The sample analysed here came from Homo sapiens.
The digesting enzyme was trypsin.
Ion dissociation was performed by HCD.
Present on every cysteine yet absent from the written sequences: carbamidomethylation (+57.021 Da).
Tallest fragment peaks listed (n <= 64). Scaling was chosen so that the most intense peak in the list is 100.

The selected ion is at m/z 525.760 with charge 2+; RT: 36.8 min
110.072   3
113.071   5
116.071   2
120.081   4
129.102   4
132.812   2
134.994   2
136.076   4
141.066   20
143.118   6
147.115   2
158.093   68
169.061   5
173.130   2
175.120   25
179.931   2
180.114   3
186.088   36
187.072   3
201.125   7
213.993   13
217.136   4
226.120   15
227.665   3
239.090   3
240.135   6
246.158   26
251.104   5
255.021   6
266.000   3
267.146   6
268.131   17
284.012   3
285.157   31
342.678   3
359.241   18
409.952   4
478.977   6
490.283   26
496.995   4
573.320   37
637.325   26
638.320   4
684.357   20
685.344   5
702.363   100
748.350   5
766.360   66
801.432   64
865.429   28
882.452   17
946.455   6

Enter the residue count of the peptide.
The peptide is 9 residues long.

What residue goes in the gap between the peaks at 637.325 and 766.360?
It works out to 129.035, which fits glutamate (E) (residue mass 129.043).

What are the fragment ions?
158.093 [a(2)], 169.061 [b(2)-NH3], 175.120 [y(1)], 186.088 [b(2)], 246.158 [y(2)], 267.146 [b(3)-H2O], 268.131 [b(3)-NH3], 285.157 [b(3)], 359.241 [y(3)], 490.283 [y(4)], 573.320 [y(5)-CH4SO], 637.325 [y(5)], 702.363 [y(6)-CH4SO], 748.350 [y(6)-H2O], 766.360 [y(6)], 801.432 [y(7)-CH4SO], 865.429 [y(7)]

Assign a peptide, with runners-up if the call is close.
NAVEM(ox)MIAR, 98%

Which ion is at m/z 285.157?
Identity of m/z 285.157: b(3) - the first 3 residues (NAV), charge 1+.